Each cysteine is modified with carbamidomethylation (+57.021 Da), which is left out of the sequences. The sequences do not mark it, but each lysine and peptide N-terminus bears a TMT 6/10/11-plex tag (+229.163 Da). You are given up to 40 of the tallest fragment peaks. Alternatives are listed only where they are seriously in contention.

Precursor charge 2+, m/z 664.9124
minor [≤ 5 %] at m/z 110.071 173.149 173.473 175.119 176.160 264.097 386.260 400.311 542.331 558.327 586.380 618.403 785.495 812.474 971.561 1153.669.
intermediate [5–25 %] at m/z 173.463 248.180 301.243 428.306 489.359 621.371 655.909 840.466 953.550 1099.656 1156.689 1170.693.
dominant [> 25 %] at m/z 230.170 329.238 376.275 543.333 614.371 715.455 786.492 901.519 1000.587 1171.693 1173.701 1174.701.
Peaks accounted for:
376.275  y1+
489.359  y2+
618.403  y3+
715.455  y4+
786.492  y5+
901.519  y6+
1000.587  y7+
329.238  b1+
428.306  b2+
543.333  b3+
614.371  b4+
840.466  b6+
953.550  b7+
301.243  a1+
400.311  a2+
586.380  a4+
812.474  a6+
655.909  prec-H2O++
230.170  intact tag
Candidate: VVDAPEIK [firm, 99%]
Modified residues: only the fixed ones | Molecular formula: C55[13C]8H107N11[15N]2O17 | Calculated mass: 1327.8117 Da | Mass error: -1.1 ppm | Cleavages seen: 7 of 7 | Source protein: 26S proteasome regulatory subunit-like protein (CTHT_0044010, G0S8Z7) | Protein positions: 279-286 | Organism: Chaetomium thermophilum

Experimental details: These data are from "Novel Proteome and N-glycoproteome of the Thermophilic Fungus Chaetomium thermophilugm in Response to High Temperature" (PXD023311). The origin of the sample is Thermochaetoides thermophila. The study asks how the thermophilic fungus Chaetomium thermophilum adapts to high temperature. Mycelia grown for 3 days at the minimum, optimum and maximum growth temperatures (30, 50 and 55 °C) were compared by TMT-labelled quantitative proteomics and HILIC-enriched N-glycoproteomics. Protease: trypsin. The mass spectrometer used was Q Exactive Plus, with HCD as the fragmentation method.